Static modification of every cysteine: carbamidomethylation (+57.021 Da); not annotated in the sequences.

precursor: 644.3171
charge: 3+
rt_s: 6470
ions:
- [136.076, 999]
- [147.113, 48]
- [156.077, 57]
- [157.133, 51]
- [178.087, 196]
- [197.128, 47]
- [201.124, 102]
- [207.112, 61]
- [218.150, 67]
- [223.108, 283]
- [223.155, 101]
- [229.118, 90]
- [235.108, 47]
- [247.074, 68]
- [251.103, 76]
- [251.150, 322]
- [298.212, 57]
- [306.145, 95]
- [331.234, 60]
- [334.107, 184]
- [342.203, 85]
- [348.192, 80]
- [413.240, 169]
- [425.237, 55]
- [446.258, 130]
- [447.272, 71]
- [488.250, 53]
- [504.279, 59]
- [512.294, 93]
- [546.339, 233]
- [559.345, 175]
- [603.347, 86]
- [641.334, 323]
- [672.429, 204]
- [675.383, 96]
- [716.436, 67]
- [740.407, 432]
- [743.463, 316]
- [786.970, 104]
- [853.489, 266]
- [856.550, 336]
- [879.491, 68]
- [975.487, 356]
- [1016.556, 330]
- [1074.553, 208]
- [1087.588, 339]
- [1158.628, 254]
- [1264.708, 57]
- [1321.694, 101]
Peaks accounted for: [(156.077, "y1 +H"), (512.294, "y4 +SLR"), (641.334, "y5 +E"), (740.407, "y6 +V"), (853.489, "y7 +I"), (1016.556, "y8 +Y"), (1087.588, "y9 +A"), (1158.628, "y10 +A"), (1321.694, "y11 +Y"), (251.103, "b2 +YS"), (223.108, "a2"), (201.124, "int SL"), (207.112, "int YA-CO"), (229.118, "int DL"), (235.108, "int YA"), (247.074, "int MD"), (306.145, "int YAA"), (334.107, "int SMD"), (342.203, "int IVE"), (348.192, "int LYA"), (136.076, "imm(Y)")]
Candidate peptides: {"YSMDLYAAYIVESLRH": "99%"}
Theoretical neutral mass: 1929.9295 Da | Precursor mass error: -0.0 ppm | Intensity explained: 53% | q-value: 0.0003 | Taxon: Cajanus cajan | Observed mass: 1929.929 Da

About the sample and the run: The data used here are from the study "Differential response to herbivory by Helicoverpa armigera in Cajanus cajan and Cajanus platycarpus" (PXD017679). The sample comes from Cajanus cajan. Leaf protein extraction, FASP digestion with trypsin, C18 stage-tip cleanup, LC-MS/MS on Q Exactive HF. Conditions of this sample: material: leaf. The proteins had been digested by trypsin. Instrument for these spectra: Q Exactive HF.